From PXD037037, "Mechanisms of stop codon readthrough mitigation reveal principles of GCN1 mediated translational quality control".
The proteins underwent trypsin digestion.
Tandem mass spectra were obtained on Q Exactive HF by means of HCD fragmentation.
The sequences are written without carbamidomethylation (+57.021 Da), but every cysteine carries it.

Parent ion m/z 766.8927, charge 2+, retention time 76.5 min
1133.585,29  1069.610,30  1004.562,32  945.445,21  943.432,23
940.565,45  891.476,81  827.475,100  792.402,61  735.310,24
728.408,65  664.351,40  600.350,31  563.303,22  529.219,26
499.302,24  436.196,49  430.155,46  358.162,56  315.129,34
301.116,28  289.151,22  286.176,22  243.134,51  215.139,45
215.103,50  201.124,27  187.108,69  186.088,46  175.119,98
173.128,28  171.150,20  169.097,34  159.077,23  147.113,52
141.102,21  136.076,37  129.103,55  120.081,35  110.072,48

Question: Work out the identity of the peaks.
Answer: 175.119: y1 | 563.303: y5 | 664.351: y6 | 792.402: y7 | 891.476: y8 | 1004.562: y9 | 1133.585: y10 | 215.103: b2 | 529.219: b5 | 499.302: y5-CH4SO | 600.350: y6-CH4SO | 728.408: y7-CH4SO | 827.475: y8-CH4SO | 940.565: y9-CH4SO | 187.108: a2 | 301.116: int DGQ | 315.129: int GQE | 430.155: int DGQE

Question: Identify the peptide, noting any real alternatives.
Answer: VDGQEIVQTGAIM[Oxidation]R [99%]

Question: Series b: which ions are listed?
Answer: b2 and b5.

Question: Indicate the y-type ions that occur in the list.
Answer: y1, y5, y6, y7, y8, y9 and y10.